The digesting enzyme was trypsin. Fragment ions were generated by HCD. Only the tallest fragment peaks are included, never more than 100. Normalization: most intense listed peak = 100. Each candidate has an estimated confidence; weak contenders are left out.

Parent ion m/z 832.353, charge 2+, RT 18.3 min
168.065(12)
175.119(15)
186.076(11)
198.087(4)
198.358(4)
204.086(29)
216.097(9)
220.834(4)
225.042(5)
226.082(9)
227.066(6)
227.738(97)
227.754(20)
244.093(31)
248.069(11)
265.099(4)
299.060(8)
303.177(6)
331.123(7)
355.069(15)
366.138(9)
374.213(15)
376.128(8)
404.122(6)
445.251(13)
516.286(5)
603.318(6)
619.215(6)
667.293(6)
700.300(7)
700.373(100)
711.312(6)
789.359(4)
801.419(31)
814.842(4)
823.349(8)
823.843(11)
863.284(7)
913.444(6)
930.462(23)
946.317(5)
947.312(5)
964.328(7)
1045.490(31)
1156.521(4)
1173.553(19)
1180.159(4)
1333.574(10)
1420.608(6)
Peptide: NESC(+57.02)QDETPSAAAQR
Assignment confidence: 99%
PTMs: carbamidomethylation on C4
Theoretical neutral mass: 1662.6904 Da
Matched intensity: 64%
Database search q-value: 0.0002
Precursor neutral mass: 1662.691 Da
Peak identities:
175.119 y_1
216.097 a_2
226.082 b_2-18
227.066 b_2-17
244.093 b_2
248.069 internal-SC(+57.02)
303.177 y_2
331.123 b_3
374.213 y_3
376.128 internal-SC(+57.02)Q
404.122 internal-C(+57.02)QD
445.251 y_4
516.286 y_5
603.318 y_6
619.215 b_5
667.293 y_12^2
700.373 y_7
801.419 y_8
823.349 parent-18^2
823.843 parent-17^2
863.284 b_7
913.444 y_9-17
930.462 y_9
946.317 b_8-18
947.312 b_8-17
964.328 b_8
1045.490 y_10
1156.521 y_11-17
1173.553 y_11
1333.574 y_12
1420.608 y_13